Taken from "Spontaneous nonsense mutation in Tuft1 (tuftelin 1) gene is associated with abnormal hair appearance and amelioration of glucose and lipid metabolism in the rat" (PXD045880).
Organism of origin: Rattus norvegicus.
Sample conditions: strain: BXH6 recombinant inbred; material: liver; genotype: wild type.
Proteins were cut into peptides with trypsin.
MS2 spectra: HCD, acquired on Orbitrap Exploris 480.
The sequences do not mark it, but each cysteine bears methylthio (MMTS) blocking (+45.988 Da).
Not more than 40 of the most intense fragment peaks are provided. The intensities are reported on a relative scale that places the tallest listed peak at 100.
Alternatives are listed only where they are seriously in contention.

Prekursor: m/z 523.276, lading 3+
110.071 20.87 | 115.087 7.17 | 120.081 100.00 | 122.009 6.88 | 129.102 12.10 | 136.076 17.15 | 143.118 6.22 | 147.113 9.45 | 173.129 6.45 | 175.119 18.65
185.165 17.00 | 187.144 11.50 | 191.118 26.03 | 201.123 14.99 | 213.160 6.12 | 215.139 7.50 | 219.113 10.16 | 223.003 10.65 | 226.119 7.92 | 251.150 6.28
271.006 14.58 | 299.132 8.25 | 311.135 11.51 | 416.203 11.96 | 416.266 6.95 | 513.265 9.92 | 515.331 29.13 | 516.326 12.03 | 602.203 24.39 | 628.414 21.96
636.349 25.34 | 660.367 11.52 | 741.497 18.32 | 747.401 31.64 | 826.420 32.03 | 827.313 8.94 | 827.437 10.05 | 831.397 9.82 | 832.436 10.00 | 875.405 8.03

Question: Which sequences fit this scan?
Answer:
  IHCSDPQLIVQLR	secure

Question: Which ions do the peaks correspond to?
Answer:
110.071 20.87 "immonium H" | 115.087 7.17 "unknown" | 120.081 100.00 "unknown" | 122.009 6.88 "unknown" | 129.102 12.10 "unknown" | 136.076 17.15 "unknown" | 143.118 6.22 "unknown" | 147.113 9.45 "unknown" | 173.129 6.45 "unknown" | 175.119 18.65 "y1"
185.165 17.00 "unknown" | 187.144 11.50 "unknown" | 191.118 26.03 "unknown" | 201.123 14.99 "unknown" | 213.160 6.12 "unknown" | 215.139 7.50 "unknown" | 219.113 10.16 "unknown" | 223.003 10.65 "unknown" | 226.119 7.92 "unknown" | 251.150 6.28 "b2"
271.006 14.58 "unknown" | 299.132 8.25 "unknown" | 311.135 11.51 "unknown" | 416.203 11.96 "unknown" | 416.266 6.95 "y3" | 513.265 9.92 "unknown" | 515.331 29.13 "y4" | 516.326 12.03 "unknown" | 602.203 24.39 "b5" | 628.414 21.96 "y5"
636.349 25.34 "unknown" | 660.367 11.52 "unknown" | 741.497 18.32 "y6" | 747.401 31.64 "unknown" | 826.420 32.03 "unknown" | 827.313 8.94 "b7" | 827.437 10.05 "unknown" | 831.397 9.82 "unknown" | 832.436 10.00 "unknown" | 875.405 8.03 "unknown"